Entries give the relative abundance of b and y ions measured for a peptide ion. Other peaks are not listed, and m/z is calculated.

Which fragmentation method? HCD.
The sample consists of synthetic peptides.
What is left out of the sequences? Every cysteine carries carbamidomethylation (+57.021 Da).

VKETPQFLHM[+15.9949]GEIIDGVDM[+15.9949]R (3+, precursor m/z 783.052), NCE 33
175.119	21	y1
228.171	71	b2
322.154	100	y2
357.213	45	b3
437.181	11	y3
458.261	29	b4
536.250	4	y4
593.271	76	y5
702.816	16	y12^2+
707.345	26	b12^2+
708.298	43	y6
759.358	5	y13^2+
763.887	10	b13^2+
821.382	47	y7
832.892	13	y14^2+
934.466	26	y8
943.525	12	b8
945.448	57	y16^2+
995.972	19	y17^2+
1060.493	36	y18^2+
1120.530	39	y10
1267.566	15	y11
1404.625	5	y12

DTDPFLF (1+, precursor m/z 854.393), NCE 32
279.170	34	y2
332.109	39	b3
429.162	100	b4
523.292	31	y4
576.230	58	b5
689.314	49	b6

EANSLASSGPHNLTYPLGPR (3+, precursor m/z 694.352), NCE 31
175.119	5	y1
201.087	10	b2
270.169	2	y5^2+
272.172	4	y2
315.130	4	b3
329.193	6	y3
402.162	3	b4
442.277	3	y4
539.330	28	y5
584.317	7	y10^2+
632.844	12	y11^2+
661.354	14	y12^2+
702.393	12	y6
704.870	21	y13^2+
748.386	44	y14^2+
783.905	100	y15^2+
803.441	22	y7
840.447	30	y16^2+
883.963	25	y17^2+
916.525	14	y8
940.984	13	y18^2+
976.503	3	y19^2+
1030.568	18	y9
1167.627	6	y10
1264.680	3	y11
1321.701	3	y12
1408.733	2	y13
1495.765	1	y14

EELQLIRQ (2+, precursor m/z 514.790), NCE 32
147.076	7	y1
259.092	34	b2
303.178	48	y2
372.177	5	b3
385.748	2	y6^2+
416.262	53	y3
500.235	4	b4
529.346	100	y4
657.404	74	y5
770.488	53	y6
882.504	4	b7
899.531	4	y7

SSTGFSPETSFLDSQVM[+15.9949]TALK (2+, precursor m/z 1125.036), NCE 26
147.113	6	y1
260.197	10	y2
331.234	4	y3
333.140	9	b4
432.282	10	y4
480.209	11	b5
567.241	19	b6
579.317	15	y5
678.385	10	y6
793.336	6	b8
806.444	4	y7
841.919	78	y15^2+
885.435	37	y16^2+
893.476	23	y8
894.384	7	b9
958.969	7	y17^2+
981.416	3	b10
987.480	9	y18^2+
1008.503	38	y9
1038.004	16	y19^2+
1121.587	29	y10
1241.568	4	b12
1268.656	27	y11
1355.688	32	y12
1456.735	22	y13
1585.778	9	y14
1682.831	100	y15
1769.863	29	y16

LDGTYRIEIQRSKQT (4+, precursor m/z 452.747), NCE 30
120.066	17	y1
229.118	14	b2
248.124	4	y2
430.751	5	y7^2+
463.251	3	y4
474.600	4	y11^3+
495.272	2	y8^2+
508.283	6	y12^3+
520.955	4	b13^3+
527.290	65	y13^3+
551.814	2	y9^2+
565.632	100	y14^3+
619.352	3	y5
629.865	3	y10^2+
706.352	3	b6
711.397	11	y11^2+
747.411	5	y6
761.920	7	y12^2+
780.928	2	b13^2+
790.431	3	y13^2+
860.495	2	y7
948.479	1	b8